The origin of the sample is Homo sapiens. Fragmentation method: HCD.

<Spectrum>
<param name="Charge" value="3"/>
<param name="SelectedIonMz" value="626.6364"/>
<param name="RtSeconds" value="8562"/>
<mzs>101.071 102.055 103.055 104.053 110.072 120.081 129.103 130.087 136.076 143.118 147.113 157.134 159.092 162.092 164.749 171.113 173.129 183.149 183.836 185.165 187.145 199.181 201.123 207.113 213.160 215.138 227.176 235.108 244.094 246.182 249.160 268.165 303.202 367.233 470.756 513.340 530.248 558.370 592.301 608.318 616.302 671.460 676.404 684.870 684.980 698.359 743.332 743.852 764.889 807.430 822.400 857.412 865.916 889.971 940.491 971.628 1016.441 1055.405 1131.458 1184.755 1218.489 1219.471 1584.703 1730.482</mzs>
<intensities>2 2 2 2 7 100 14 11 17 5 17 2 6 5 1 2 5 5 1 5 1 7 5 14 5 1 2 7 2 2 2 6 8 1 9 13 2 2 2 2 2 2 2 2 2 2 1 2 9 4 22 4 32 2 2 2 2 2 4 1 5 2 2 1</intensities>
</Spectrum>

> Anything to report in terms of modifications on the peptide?
Yes, it is modified: carbamidomethylation on C4.

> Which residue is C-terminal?
Lysine (K)

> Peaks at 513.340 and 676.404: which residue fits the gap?
A gap of 163.064 fits tyrosine (Y), residue mass 163.063.

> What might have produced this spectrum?
FSDC(+57.02)LRYEMYPLGVK (very strong, 99%)

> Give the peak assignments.
102.06 (imm E), 104.05 (imm M), 120.08 (imm F), 129.10 (y_1-H2O), 130.09 (y_1-NH3), 136.08 (imm Y), 143.12 (int LG-CO), 147.11 (y_1), 171.11 (int LG), 207.11 (a_2), 235.11 (b_2), 246.18 (y_2), 268.17 (int PLG), 303.20 (y_3), 367.23 (int PLGV), 513.34 (y_5), 676.40 (y_6), 684.87 (y_11 2+), 764.89 (y_12 2+), 822.40 (y_13 2+), 865.92 (y_14 2+)

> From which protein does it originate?
D-beta-hydroxybutyrate dehydrogenase, mitochondrial (BDH1, Q02338), residues 218 to 232.

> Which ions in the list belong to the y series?
y1, y2, y3, y5, y6, y11, y12, y13 and y14.

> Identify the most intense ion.
Peak m/z 120.081 -> imm F: the immonium ion of phenylalanine.